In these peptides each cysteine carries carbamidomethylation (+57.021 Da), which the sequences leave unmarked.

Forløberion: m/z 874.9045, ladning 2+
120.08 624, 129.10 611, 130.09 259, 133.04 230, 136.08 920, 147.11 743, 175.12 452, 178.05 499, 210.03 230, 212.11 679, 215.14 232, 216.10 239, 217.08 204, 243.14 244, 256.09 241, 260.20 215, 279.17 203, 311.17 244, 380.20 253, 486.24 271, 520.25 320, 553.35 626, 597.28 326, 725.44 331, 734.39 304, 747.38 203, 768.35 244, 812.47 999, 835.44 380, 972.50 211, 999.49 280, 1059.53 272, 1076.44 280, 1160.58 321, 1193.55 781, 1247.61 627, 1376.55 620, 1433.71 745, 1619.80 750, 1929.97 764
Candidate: IESPEPEDTQDGLYR
Confidence: tentative, 60%
Observed mass: 1747.794 Da
Peak labels:
- 136.08: Imm-Y
- 175.12: y1
- 215.14: a2
- 243.14: b2
- 597.28: y10 2+
- 1193.55: y10

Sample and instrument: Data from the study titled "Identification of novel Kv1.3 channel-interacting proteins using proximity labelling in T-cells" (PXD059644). Sample from Homo sapiens. The sample: strain: Jurkat clone E6-1; material: cells; medium: RPMI-1640 with 10% FBS. Digestion enzyme: trypsin. Measured on Q Exactive. Peaks come from MaxQuant's processed lists, in which most multiply charged fragments are given as 1+.